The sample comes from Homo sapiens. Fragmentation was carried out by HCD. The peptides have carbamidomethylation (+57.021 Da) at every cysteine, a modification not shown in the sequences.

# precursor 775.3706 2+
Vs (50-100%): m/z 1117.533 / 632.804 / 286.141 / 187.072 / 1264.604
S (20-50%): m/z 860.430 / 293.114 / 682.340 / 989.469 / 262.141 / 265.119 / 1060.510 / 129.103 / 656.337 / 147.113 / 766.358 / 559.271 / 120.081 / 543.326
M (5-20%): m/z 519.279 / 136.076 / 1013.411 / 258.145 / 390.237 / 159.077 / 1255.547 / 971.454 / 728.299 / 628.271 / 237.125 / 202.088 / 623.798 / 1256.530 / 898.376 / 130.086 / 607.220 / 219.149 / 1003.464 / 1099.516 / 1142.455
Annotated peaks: 147.113 -> y1; 262.141 -> y2; 390.237 -> y3; 519.279 -> y4; 656.337 -> y5; 860.430 -> y7; 989.469 -> y8; 1060.510 -> y9; 1117.533 -> y10; 559.271 -> y10 2+; 1264.604 -> y11; 632.804 -> y11 2+; 682.340 -> y12 2+; 187.072 -> b2; 286.141 -> b3; 129.103 -> y1-H2O; 130.086 -> y1-NH3; 971.454 -> y8-H2O; 1099.516 -> y10-H2O; 623.798 -> y11-H2O 2+; 159.077 -> a2; 258.145 -> a3; 120.081 -> imm(F)
Interpretation: GEVFGAEGFHEKDK (confident)
Modified residues: none
Chemical formula: C69H100N18O23
Intensity explained: 75%
Cleavages seen: 11 of 13
Protein match: Leupaxin (LPXN, O60711)
Residues: 241-254
Taxon: Homo sapiens
Neutral mass: 1548.727 Da
Residues the ladder does not order: G1-E2, G8-F9